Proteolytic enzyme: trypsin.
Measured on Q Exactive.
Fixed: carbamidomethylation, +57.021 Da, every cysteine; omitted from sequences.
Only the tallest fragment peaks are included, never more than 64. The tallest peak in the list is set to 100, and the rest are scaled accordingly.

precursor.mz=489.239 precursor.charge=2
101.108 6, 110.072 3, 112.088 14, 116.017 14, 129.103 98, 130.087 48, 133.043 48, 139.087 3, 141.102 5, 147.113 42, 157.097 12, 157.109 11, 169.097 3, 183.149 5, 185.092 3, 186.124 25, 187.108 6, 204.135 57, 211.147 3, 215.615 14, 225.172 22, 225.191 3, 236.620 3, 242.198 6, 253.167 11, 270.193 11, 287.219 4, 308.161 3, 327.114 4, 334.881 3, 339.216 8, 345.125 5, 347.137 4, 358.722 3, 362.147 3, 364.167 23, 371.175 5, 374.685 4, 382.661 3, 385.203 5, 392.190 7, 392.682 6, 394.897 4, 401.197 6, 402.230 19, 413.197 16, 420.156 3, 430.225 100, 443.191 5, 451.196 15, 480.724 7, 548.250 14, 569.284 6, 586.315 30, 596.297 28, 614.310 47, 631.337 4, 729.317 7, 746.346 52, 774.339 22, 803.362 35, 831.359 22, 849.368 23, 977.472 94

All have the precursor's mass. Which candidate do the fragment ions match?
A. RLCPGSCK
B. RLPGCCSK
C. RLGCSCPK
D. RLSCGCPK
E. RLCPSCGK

Candidate E. Matched b and y fragment ions: 6 for A, 3 for B, 3 for C, 3 for D and 10 for E.

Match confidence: 99%
Matched peaks:
- immonium K, 101.108
- immonium R-NH3, 112.088
- y1-H2O, 129.103
- y1-NH3, 130.087
- immonium C(cam), 133.043
- y1, 147.113
- int. PS-CO, 157.097
- int. PS, 185.092
- y2-H2O, 186.124
- y2-NH3, 187.108
- y2, 204.135
- a2, 242.198
- b2-NH3, 253.167
- b2, 270.193
- int. CPS-H2O, 327.114
- int. CPS, 345.125
- y3-NH3, 347.137
- y3, 364.167
- int. LCP, 371.175
- a3, 402.230
- b3-NH3, 413.197
- b3, 430.225
- y4, 451.196
- p-NH3++, 480.724
- y5, 548.250
- a5, 586.315
- b5-H2O, 596.297
- b5, 614.310
- a6, 746.346
- b6, 774.339
- y7-H2O, 803.362
- b7, 831.359
- p, 977.472